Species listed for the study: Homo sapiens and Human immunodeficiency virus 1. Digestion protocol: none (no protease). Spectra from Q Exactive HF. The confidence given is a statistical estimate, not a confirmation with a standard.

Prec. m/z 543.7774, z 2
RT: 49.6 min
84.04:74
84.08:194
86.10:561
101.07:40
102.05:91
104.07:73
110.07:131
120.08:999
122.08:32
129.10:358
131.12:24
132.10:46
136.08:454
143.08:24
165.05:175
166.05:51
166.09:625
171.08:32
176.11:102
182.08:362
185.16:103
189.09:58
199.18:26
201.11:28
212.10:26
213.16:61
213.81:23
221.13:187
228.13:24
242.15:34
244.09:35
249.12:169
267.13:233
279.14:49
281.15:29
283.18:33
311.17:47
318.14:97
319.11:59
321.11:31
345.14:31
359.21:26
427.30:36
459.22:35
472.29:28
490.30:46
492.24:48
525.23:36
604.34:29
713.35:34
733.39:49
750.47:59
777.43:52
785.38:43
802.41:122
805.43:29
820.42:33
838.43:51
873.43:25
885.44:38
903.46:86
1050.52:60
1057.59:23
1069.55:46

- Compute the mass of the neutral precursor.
  Mass (neutral) 1085.540 Da, computed as (m/z − 1.00728) × 2.

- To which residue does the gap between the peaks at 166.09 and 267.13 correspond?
  For a gap of 101.04, the match is threonine (T), with residue mass 101.05.

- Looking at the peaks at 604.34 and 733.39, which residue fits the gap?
  Peak-to-peak difference 129.05; matches glutamate (E), residue mass 129.04.

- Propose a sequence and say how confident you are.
  FTKLNESTF, 0.99

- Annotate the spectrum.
  120.08 imm. F
166.09 y1
86.10 imm. L/I
267.13 y2
84.08 imm. K-NH3
221.13 a2
249.12 b2
802.41 b7-H2O
102.05 imm. E
903.46 b8-H2O
84.04 imm. E-H2O
189.09 int(ST)
838.43 y7
733.39 b6
490.30 b4
244.09 int(NE)
820.42 b7
171.08 int(ST-H2O)
604.34 b5
472.29 b4-H2O
359.21 b3-H2O
228.13 int(LN)

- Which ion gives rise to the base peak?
  m/z 120.08: imm. F, the immonium ion of phenylalanine.

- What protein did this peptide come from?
  DNA-dependent protein kinase catalytic subunit (PRKDC, P78527, Homo sapiens), residues 1855 to 1863.